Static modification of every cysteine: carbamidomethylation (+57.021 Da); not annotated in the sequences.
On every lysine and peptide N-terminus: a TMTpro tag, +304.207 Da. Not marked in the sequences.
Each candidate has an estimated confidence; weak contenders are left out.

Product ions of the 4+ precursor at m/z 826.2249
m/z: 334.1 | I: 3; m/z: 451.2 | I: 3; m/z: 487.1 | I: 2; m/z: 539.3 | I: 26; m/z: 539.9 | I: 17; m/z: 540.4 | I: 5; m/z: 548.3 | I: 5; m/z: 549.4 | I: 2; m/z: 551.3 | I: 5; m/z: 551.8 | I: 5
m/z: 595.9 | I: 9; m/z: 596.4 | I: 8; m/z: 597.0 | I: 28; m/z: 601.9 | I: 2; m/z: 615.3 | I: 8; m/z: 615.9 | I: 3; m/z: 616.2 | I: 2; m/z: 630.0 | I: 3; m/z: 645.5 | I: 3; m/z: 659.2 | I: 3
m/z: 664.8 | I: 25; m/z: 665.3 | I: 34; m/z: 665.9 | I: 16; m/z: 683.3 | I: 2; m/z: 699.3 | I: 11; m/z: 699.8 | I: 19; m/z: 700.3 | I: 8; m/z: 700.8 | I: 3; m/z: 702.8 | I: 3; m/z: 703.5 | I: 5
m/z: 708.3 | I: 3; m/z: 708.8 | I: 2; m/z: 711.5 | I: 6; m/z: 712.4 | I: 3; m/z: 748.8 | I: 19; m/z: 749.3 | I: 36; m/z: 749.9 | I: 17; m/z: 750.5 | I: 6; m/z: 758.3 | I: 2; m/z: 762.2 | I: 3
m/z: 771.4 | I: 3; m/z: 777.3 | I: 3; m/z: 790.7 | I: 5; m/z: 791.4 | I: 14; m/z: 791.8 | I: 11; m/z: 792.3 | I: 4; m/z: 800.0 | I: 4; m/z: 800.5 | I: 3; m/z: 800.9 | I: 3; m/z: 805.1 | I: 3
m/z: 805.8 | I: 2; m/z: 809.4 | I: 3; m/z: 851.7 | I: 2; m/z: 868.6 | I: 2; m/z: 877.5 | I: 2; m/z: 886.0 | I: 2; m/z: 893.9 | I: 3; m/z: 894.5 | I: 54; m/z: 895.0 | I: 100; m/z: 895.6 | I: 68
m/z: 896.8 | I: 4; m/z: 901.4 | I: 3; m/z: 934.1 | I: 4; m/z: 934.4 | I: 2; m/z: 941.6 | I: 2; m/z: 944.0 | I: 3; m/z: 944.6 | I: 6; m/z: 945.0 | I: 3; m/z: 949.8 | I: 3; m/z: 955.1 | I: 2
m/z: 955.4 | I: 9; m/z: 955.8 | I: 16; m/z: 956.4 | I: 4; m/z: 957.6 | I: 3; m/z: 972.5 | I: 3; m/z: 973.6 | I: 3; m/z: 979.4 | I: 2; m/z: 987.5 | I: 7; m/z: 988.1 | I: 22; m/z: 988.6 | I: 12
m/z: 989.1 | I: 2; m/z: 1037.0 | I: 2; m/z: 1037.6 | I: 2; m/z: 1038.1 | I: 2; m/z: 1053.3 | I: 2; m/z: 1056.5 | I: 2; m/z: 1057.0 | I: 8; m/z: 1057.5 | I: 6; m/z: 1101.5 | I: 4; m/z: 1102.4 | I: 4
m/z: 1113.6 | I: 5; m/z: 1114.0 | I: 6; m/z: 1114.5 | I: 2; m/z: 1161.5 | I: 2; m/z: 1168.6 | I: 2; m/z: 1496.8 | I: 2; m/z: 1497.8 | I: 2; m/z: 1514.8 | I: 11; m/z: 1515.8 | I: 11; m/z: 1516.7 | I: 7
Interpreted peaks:
539.3 y4^2
548.3 y2
549.4 y2 13C
595.9 y5^2
596.4 b2
597.0 y10^3
615.3 b8^2
665.3 b9^2
699.3 b10-H2O^2
749.3 b11-H2O^2
895.0 y10^2
901.4 b5
955.4 b6-NH3
972.5 b6
988.1 y12^2
1101.5 b7
1102.4 b7 13C
1514.8 b11
1515.8 b11 13C
Leading candidate: YQGTFAEQVSVPTWNVLPKPK (99%)
Precursor mass error: +0.4 ppm; Intensity explained: 39%; Cleavages seen: 10 of 20; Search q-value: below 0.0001; Species: Streptomyces formicae; Residues whose order the peaks leave open: Y1-Q2, G3-F5, S10-V11, P12-V16, P18-K19, P20-K21

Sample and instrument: The biological source of the sample is Streptomyces formicae. Experimental condition: material: whole-cell biomass; medium: SFM agar; time: 5 days growth. The digesting enzyme was trypsin. Instrument: Orbitrap Eclipse, CID. The fragment scans are low resolution (about ±0.5 m/z).